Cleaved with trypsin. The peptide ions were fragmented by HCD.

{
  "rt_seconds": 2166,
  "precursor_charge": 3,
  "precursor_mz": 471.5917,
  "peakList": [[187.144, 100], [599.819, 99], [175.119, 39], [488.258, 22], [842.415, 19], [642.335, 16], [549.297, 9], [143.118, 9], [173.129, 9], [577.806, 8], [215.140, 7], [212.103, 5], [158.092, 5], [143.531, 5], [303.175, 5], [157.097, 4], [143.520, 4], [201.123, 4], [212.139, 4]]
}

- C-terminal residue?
  It is arginine (R).

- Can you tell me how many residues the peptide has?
  Its length is 15 residues.

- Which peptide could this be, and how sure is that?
  1. TLTVRAEGPGGAGAR (near certain)

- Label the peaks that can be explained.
  y1-17 158.092; int. TV-28 173.129; y1 175.119; a2 187.144; int. TV 201.123; int. GPG 212.103; b2 215.140; y3 303.175; y6 488.258; y12^2+ 549.297; y13^2+ 599.819; y8 642.335; y10 842.415

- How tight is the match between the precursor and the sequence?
  Against the calculated m/z of 471.5917, the error is +0.1 ppm.

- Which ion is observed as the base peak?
  The ion observed at m/z 187.144 is a2. It represents the first 2 residues (TL), charge 1+, minus CO.

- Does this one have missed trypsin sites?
  Missed cleavage count: 1; located after R5.

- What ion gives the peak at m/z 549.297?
  mz=549.297; ion=y12^2+; description=the last 12 residues (VRAEGPGGAGAR), charge 2+